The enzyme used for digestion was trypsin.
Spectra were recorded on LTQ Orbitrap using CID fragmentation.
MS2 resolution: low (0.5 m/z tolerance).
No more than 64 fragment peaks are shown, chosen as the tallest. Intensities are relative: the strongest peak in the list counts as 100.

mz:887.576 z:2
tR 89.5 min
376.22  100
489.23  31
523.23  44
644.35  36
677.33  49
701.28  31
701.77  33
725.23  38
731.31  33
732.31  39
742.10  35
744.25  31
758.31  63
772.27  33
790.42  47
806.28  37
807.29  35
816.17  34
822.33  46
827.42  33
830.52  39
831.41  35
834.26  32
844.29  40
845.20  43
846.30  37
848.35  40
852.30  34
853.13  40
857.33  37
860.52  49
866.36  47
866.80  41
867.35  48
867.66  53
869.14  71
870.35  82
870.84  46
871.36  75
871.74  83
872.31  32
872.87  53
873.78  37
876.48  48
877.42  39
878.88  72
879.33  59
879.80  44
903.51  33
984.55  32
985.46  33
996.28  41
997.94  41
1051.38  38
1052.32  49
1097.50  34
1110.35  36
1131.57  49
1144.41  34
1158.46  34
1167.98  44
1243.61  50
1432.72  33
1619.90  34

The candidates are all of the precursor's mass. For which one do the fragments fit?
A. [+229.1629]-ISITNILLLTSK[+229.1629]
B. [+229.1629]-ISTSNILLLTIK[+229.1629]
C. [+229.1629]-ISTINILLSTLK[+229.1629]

C fits best.

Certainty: 99%
Explained peaks:
376.22,y(1)
489.23,y(2)
644.35,b(4)
677.33,y(4)
758.31,b(5)
790.42,y(5)
878.88,precursor-H2O^2+
903.51,y(6)
984.55,b(7)
1097.50,b(8)
1243.61,y(9)